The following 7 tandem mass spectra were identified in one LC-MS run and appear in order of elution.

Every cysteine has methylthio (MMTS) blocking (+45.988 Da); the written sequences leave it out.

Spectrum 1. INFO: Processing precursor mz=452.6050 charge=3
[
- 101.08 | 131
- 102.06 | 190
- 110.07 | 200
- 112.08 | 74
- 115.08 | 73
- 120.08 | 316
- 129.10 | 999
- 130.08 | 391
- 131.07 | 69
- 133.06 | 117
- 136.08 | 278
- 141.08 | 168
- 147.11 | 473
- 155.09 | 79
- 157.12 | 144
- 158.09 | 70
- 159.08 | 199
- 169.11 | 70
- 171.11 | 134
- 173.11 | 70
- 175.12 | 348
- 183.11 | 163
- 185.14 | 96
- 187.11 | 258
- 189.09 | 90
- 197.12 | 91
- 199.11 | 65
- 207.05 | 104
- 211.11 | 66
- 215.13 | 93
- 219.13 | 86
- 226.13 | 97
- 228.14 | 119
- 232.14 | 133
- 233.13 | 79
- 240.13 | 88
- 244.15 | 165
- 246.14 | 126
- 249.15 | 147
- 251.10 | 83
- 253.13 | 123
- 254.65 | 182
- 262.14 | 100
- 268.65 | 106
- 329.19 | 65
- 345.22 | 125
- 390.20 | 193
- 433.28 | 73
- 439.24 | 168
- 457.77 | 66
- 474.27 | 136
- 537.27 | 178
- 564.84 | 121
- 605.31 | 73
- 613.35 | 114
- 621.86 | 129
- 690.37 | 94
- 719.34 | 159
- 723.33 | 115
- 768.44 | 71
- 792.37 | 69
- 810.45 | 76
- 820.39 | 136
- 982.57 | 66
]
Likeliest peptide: INTLIRPDGTKK
Estimated confidence: good
Formula: C59H106N18O18
Matched intensity: 16%
Backbone bonds with an ion: 5 of 11
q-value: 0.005
Neutral mass: 1354.793 Da
Fragment assignments: y(1)-NH3 130.08, y(1) 147.11, b(2)-NH3 211.11, b(2) 228.14, y(4) 433.28, y(8)²⁺ 457.77, y(10)²⁺ 564.84, y(11)-NH3²⁺ 613.35, y(11)²⁺ 621.86
Probably co-isolated: AGPRGPPGEFGGEK [z=3] - y(4) 390.20, b(5) 439.24, y(5) 537.27, b(8) 690.37, y(7) 723.33, y(8) 820.39

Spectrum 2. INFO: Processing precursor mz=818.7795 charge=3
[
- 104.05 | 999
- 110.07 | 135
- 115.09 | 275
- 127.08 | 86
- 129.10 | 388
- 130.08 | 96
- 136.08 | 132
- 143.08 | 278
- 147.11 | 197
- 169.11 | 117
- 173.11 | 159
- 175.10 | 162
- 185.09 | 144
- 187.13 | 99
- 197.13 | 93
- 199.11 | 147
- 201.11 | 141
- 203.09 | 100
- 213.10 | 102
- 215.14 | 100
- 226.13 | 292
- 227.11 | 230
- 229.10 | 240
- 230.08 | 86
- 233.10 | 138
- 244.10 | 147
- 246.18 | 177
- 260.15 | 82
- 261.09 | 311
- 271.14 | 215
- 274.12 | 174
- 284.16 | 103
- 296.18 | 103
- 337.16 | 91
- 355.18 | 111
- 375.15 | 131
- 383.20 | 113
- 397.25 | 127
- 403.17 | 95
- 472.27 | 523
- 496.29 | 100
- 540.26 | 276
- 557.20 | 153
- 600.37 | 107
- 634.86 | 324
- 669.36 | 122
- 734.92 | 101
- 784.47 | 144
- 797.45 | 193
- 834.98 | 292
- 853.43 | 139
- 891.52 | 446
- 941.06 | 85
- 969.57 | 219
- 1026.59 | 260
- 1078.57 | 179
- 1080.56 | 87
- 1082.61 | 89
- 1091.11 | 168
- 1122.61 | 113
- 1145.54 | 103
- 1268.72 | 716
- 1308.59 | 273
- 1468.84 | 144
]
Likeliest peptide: AAMENGVLTVTVPKEEGKKPEVK
Estimated confidence: firm
Formula: C107H184N28O35S
Matched intensity: 59%
Backbone bonds with an ion: 14 of 22
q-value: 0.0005
Neutral mass: 2453.317 Da
Fragment assignments: M immonium 104.05, a(2) 115.09, y(1)-H2O 129.10, b(2) 143.08, y(1) 147.11, internal VP 197.13, internal ME-CO 233.10, y(2) 246.18, internal ME 261.09, internal NGV 271.14, b(3) 274.12, internal VTVP 397.25, y(4) 472.27, b(6)-NH3 557.20, y(5) 600.37, y(11)²⁺ 634.86, internal PKEEGK 669.36, y(13)²⁺ 734.92, y(14)²⁺ 784.47, y(15)²⁺ 834.98, y(16)²⁺ 891.52, y(17)²⁺ 941.06, y(18)²⁺ 969.57, y(19)²⁺ 1026.59, y(20)-NH3²⁺ 1082.61, y(20)²⁺ 1091.11, y(11) 1268.72, y(13) 1468.84

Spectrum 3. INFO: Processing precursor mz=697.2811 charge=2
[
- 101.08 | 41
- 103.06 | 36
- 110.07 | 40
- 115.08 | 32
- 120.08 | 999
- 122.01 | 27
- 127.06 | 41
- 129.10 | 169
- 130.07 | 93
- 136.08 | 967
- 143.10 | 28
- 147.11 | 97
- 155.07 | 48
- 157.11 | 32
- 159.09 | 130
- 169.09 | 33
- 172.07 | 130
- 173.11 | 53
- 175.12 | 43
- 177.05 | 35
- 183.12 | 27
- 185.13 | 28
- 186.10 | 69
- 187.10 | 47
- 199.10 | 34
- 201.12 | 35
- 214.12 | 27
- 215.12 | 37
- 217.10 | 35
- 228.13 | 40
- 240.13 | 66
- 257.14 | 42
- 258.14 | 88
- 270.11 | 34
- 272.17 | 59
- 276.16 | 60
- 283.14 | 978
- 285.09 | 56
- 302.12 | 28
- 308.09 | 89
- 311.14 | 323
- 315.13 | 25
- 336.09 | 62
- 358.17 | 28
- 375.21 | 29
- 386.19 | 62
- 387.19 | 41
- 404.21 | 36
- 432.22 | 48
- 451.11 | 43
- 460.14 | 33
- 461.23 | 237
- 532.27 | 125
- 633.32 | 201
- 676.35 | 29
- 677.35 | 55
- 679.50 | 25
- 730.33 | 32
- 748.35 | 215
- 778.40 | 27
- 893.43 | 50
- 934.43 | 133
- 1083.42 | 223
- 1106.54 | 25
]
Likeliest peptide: FYCWDTAGQEK
Estimated confidence: firm
Formula: C62H84N14O19S2
Matched intensity: 68%
Backbone bonds with an ion: 8 of 10
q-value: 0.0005
Neutral mass: 1392.548 Da
Fragment assignments: F immonium 120.08, Y immonium 136.08, y(1) 147.11, W immonium 159.09, y(2) 276.16, a(2) 283.14, b(2) 311.14, internal TAGQ 358.17, y(3)-NH3 387.19, b(3) 460.14, y(4) 461.23, y(5) 532.27, y(6) 633.32, y(7)-H2O 730.33, y(7) 748.35, y(8) 934.43, y(9) 1083.42

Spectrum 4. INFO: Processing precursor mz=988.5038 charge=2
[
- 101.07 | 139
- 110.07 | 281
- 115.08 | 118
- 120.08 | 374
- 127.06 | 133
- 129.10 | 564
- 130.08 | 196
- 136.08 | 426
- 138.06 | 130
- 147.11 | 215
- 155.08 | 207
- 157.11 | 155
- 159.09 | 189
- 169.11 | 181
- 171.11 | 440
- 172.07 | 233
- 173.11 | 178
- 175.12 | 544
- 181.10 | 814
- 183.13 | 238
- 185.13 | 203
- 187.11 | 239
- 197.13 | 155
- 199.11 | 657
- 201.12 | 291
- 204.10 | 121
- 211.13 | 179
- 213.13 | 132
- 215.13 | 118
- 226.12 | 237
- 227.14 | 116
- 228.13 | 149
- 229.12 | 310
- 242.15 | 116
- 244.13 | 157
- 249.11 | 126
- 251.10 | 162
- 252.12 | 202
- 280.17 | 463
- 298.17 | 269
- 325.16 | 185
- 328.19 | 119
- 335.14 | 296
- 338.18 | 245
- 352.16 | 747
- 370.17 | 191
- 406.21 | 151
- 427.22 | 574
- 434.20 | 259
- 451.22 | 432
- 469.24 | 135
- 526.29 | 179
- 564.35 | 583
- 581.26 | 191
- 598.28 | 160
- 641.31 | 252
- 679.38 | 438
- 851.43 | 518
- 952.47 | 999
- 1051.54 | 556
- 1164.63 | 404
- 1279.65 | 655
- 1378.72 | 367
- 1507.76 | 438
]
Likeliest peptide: GNPTVEVDLVTGDDLLYR
Estimated confidence: firm
Formula: C86H138N22O31
Matched intensity: 48%
Backbone bonds with an ion: 13 of 17
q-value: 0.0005
Neutral mass: 1974.993 Da
Fragment assignments: Y immonium 136.08, b(2) 172.07, y(1) 175.12, internal VE 229.12, internal VEV 328.19, y(2) 338.18, b(4)-H2O 352.16, b(4) 370.17, internal PTVE 427.22, b(5) 469.24, internal PTVEV 526.29, y(4) 564.35, b(6)-NH3 581.26, b(6) 598.28, internal PTVEVD 641.31, y(5) 679.38, y(7) 851.43, y(8) 952.47, y(9) 1051.54, y(10) 1164.63, y(11) 1279.65, y(12) 1378.72, y(13) 1507.76

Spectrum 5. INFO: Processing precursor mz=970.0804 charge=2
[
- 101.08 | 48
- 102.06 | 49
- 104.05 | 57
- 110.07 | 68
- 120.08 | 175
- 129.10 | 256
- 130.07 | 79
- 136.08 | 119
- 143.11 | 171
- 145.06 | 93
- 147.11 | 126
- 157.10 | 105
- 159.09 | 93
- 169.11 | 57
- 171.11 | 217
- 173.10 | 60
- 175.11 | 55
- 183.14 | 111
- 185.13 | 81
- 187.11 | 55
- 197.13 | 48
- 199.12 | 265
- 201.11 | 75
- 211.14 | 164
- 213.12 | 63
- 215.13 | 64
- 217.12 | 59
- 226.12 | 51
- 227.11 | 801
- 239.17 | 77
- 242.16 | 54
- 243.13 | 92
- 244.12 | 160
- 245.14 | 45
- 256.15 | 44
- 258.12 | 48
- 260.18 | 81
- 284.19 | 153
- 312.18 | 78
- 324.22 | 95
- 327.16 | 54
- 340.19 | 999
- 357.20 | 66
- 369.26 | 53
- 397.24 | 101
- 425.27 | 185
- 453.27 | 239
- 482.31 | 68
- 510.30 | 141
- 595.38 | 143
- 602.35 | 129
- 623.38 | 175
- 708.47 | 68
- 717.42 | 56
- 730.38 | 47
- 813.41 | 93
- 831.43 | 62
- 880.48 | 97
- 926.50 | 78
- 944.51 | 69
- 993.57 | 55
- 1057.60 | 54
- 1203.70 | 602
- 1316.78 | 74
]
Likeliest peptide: GLLPELLPLLYDQTIIK
Estimated confidence: good
Formula: C93H155N19O25
Matched intensity: 38%
Backbone bonds with an ion: 7 of 16
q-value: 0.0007
Neutral mass: 1938.146 Da
Fragment assignments: E immonium 102.06, Y immonium 136.08, b(2) 171.11, internal LPE 340.19, internal LLPE 453.27, b(5) 510.30, a(6) 595.38, y(10)²⁺ 602.35, b(6) 623.38, y(6) 717.42, internal PLLYDQ 730.38, y(7) 880.48, y(8) 993.57, y(10) 1203.70, y(11) 1316.78

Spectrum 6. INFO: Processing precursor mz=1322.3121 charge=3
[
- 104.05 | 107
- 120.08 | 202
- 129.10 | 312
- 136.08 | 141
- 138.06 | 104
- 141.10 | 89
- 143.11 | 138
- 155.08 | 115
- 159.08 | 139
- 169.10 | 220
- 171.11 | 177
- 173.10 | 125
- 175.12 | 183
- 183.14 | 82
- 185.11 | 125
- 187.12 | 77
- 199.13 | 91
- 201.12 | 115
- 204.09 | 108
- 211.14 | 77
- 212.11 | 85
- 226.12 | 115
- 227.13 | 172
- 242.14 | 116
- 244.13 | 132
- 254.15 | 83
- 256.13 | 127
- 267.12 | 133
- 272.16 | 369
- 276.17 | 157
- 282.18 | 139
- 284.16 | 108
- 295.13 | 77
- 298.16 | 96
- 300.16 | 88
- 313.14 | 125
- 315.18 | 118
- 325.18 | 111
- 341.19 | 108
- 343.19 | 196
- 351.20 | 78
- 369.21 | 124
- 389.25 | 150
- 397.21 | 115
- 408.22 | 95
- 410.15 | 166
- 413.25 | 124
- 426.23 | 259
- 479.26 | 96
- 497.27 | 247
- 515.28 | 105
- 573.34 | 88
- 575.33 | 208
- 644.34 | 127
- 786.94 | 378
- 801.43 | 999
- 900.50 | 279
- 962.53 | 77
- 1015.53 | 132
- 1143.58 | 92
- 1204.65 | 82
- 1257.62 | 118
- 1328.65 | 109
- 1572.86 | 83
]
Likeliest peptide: TGLATAFFNDGNLSMAKPLADLMQEANQDVPEWLTR
Estimated confidence: good
Formula: C174H270N46O56S2
Matched intensity: 43%
Backbone bonds with an ion: 12 of 35
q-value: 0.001
Neutral mass: 3963.914 Da
Fragment assignments: M immonium 104.05, F immonium 120.08, y(1) 175.12, internal ATA 244.13, b(3)-H2O 254.15, b(3) 272.16, y(2) 276.17, b(4)-H2O 325.18, y(3) 389.25, b(5)-H2O 426.23, b(6)-H2O 497.27, b(6) 515.28, y(4) 575.33, b(7)-H2O 644.34, y(6) 801.43, y(7) 900.50, y(8) 1015.53, y(9) 1143.58, y(10) 1257.62, y(11) 1328.65

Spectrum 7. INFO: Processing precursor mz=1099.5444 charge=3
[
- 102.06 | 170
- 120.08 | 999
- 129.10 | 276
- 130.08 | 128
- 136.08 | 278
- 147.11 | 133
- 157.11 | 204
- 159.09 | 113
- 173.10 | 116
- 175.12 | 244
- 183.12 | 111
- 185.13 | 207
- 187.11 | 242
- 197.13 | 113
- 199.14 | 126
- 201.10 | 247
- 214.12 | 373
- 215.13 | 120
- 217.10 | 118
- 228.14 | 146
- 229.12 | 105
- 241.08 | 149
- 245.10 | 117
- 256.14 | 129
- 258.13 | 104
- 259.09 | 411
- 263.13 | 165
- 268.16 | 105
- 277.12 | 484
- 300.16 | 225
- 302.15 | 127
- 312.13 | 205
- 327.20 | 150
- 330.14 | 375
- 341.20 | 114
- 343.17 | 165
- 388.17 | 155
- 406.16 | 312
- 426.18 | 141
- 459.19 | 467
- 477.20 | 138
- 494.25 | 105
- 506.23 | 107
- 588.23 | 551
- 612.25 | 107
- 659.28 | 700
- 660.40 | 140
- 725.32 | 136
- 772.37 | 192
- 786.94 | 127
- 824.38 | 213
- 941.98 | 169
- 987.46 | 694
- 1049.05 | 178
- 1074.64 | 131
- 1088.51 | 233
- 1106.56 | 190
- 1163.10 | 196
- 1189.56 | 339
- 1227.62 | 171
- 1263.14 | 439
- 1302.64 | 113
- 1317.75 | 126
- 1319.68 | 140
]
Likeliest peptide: (pyro)-QAFEEAIAELDTLGEESYKDSTLIMQLLR
Estimated confidence: good
Formula: C145H230N34O51S
Matched intensity: 40%
Backbone bonds with an ion: 12 of 28
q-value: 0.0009
Neutral mass: 3295.611 Da
Fragment assignments: E immonium 102.06, F immonium 120.08, Y immonium 136.08, y(1)-H2O 157.11, y(1) 175.12, internal LGE 300.16, a(3) 302.15, b(3)-H2O 312.13, internal FEE 406.16, b(4) 459.19, internal AFEE 477.20, b(5) 588.23, y(16)²⁺ 941.98, y(18)²⁺ 1049.05, y(9) 1074.64, y(19)²⁺ 1106.56, y(20)²⁺ 1163.10, y(21)²⁺ 1227.62, y(22)²⁺ 1263.14, y(11) 1317.75, y(23)²⁺ 1319.68

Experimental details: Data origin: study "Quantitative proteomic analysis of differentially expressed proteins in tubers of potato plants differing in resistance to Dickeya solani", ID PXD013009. Sample from Solanum tuberosum. The study compares tuber proteomes of potato cultivars and diploid Solanum hybrid clones that are highly resistant or susceptible to the soft-rot bacterium Dickeya solani. Tubers were wounded and inoculated with bacteria, mock-inoculated with water, or left intact, and sampled 8 hours later for label-free proteomics. Recorded for this sample: material: tuber tissue. Protease used: trypsin. Data acquired on Q Exactive.